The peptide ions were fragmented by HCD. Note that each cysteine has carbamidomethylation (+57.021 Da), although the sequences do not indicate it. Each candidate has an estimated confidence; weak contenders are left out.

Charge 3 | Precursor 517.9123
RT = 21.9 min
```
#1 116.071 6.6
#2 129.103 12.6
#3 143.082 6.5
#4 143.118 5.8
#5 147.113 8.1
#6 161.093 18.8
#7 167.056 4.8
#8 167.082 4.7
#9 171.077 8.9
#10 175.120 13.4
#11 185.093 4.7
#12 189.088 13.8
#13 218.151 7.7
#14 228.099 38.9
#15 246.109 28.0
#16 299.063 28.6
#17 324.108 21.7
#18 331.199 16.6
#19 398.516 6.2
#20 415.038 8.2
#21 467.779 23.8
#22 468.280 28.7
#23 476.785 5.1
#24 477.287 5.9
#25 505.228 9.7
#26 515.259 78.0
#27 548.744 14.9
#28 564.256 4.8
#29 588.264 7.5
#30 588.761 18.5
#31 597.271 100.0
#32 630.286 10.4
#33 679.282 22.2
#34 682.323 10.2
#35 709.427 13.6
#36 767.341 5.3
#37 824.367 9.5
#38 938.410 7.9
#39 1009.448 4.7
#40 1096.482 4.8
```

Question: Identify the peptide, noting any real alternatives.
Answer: TSGLPSANGHDPQDR (prob. 99%)

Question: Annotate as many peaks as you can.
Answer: 161.093 is a2 | 167.082 is PS-H2O internal | 171.077 is b2-H2O | 175.120 is y1 | 185.093 is PS internal | 189.088 is b2 | 228.099 is b3-H2O | 246.109 is b3 | 505.228 is y9²⁺ | 515.259 is y4 | 548.744 is y10²⁺ | 564.256 is PSANGH internal | 588.264 is y11-H2O²⁺ | 588.761 is y11-NH3²⁺ | 597.271 is y11²⁺ | 630.286 is y5 | 682.323 is y13²⁺ | 767.341 is y6 | 824.367 is y7 | 938.410 is y8 | 1009.448 is y9 | 1096.482 is y10